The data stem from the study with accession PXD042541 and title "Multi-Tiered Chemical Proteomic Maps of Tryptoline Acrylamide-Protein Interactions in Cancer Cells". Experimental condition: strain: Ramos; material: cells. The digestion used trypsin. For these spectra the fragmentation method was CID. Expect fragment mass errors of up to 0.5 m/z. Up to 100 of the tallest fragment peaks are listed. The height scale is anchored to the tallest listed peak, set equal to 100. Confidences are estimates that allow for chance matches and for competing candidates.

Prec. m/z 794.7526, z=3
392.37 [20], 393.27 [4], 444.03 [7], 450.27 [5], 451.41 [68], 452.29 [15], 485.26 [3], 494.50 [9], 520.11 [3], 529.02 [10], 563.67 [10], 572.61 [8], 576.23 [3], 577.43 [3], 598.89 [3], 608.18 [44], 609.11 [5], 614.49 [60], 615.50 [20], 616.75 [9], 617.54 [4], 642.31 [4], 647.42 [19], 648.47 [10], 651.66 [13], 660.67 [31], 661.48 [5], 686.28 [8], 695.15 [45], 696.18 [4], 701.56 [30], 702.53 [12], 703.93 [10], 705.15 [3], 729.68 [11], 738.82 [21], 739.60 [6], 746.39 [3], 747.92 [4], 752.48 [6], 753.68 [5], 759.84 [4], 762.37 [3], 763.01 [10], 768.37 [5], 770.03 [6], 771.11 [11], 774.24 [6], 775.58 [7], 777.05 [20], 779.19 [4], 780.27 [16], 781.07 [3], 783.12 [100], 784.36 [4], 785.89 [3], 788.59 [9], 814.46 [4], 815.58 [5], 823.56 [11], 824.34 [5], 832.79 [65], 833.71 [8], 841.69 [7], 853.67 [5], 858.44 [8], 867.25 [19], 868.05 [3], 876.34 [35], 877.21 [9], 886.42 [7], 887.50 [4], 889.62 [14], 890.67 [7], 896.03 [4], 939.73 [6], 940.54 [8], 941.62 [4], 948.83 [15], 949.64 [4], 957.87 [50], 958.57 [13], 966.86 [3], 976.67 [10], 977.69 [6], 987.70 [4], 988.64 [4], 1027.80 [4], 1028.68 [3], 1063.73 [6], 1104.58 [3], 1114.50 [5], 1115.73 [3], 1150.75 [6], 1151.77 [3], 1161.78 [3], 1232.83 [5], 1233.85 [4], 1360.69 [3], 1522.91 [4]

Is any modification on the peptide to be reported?
Yes. What should be reported: a TMTpro tag on the N-terminus and a TMTpro tag on K19.

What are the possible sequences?
(tmtpro)-SPSAPAATSSASSSTSSYK(tmtpro) 99%

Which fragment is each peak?
392.37: b1
393.27: b1 M+1
451.41: y1
452.29: y1 M+1
494.50: b8^2
529.02: b9-H2O^2
572.61: b10-H2O^2
608.18: b11-H2O^2
614.49: y2
615.50: y2 M+1
647.42: b4
648.47: b4 M+1
651.66: b12-H2O^2
660.67: b12^2
695.15: b13-H2O^2
701.56: y3
702.53: y3 M+1
703.93: b13^2
788.59: y4
815.58: b6
832.79: b16-H2O^2
876.34: b17-H2O^2
889.62: y5
890.67: y5 M+1
957.87: b18-H2O^2
958.57: y6-H2O
976.67: y6
977.69: y6 M+1
987.70: b8
1063.73: y7
1150.75: y8
1151.77: y8 M+1
1161.78: b10
1232.83: b11
1233.85: b11 M+1

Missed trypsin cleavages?
No, none.

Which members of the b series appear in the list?
b1, b4, b6, b8, b10, b11, b12 and b13.

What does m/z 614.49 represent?
The ion y2 gives the peak at m/z 614.49; it corresponds to the last 2 residues (YK), charge 1+.

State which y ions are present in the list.
y1, y2, y3, y4, y5, y6, y7 and y8.